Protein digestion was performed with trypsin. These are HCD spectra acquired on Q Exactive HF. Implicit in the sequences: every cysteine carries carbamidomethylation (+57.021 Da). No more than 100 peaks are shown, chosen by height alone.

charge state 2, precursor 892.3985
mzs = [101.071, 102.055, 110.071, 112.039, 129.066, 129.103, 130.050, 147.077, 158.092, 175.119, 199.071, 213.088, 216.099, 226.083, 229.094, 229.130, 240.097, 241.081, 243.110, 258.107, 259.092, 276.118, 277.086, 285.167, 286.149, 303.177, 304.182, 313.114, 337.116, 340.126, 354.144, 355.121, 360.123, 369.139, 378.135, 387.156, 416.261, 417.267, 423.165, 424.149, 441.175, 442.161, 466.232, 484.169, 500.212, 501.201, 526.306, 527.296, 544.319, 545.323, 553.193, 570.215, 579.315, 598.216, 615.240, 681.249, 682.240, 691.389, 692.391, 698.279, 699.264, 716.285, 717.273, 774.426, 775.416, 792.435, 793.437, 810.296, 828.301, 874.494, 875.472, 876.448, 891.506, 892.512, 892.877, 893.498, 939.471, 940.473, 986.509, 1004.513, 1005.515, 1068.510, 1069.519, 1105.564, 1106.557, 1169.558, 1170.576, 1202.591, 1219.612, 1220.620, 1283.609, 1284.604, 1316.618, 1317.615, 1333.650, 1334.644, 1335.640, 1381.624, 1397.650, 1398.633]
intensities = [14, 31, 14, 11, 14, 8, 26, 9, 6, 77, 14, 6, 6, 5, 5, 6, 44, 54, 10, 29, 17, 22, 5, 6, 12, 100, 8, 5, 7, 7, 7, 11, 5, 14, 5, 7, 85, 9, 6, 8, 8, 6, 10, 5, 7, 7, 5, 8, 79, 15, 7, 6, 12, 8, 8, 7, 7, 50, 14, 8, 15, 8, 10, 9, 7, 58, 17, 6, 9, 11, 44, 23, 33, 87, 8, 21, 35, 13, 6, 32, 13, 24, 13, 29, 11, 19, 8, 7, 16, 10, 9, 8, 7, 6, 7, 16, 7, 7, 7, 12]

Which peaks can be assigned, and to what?
303.177 -> y2 | 416.261 -> y3 | 544.319 -> y4 | 175.119 -> y1 | 792.435 -> y6 | 241.081 -> b2-H2O | 691.389 -> y5 | 875.472 -> y7-CH4SO | 240.097 -> int EQ-H2O | 939.471 -> y7 | 1004.513 -> y8-CH4SO | 102.055 -> a1 | 258.107 -> int EQ | 1105.564 -> y9-CH4SO | 130.050 -> b1 | 1068.510 -> y8 | 1169.558 -> y9 | 259.092 -> b2 | 793.437 -> y6 isotope | 1219.612 -> y10-CH4SO | 545.323 -> y4 isotope | 699.264 -> b6-NH3 | 101.071 -> imm(Q) | 692.391 -> y5 isotope | 369.139 -> b3-H2O | 1069.519 -> y8 isotope | 940.473 -> y7 isotope | 1005.515 -> y8-CH4SO isotope | 286.149 -> y2-NH3 | 1106.557 -> y9-CH4SO isotope | 1220.620 -> y10-CH4SO isotope | 243.110 -> int QN | 774.426 -> y6-H2O | 828.301 -> b7-NH3 | 417.267 -> y3 isotope | 1283.609 -> y10 | 304.182 -> y2 isotope | 698.279 -> b6-H2O | 598.216 -> b5-NH3 | 527.296 -> y4-NH3 | 1284.604 -> y10 isotope | 615.240 -> b5 | 716.285 -> b6 | 387.156 -> b3 | 1333.650 -> y11-CH4SO | 1397.650 -> y11 | 775.416 -> y6-NH3 | 216.099 -> int NT | 285.167 -> y2-H2O | 158.092 -> y1-NH3 | 526.306 -> y4-H2O | 360.123 -> int TEM(ox)-H2O | 484.169 -> b4-NH3 | 229.094 -> int NN | 277.086 -> int EM(ox) | 378.135 -> int TEM(ox)

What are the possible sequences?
{"(ac)-SEQNNTEM(ox)TFQIQR": "99%"}

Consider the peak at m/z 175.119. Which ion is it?
The peak at m/z 175.119 belongs to y1, i.e. the last residue (R), charge 1+.

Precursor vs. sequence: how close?
Error -1.0 ppm vs. calculated m/z 892.3994.

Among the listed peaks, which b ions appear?
b1, b2, b3, b5 and b6.

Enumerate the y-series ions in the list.
y1, y2, y3, y4, y5, y6, y7, y8, y9, y10 and y11.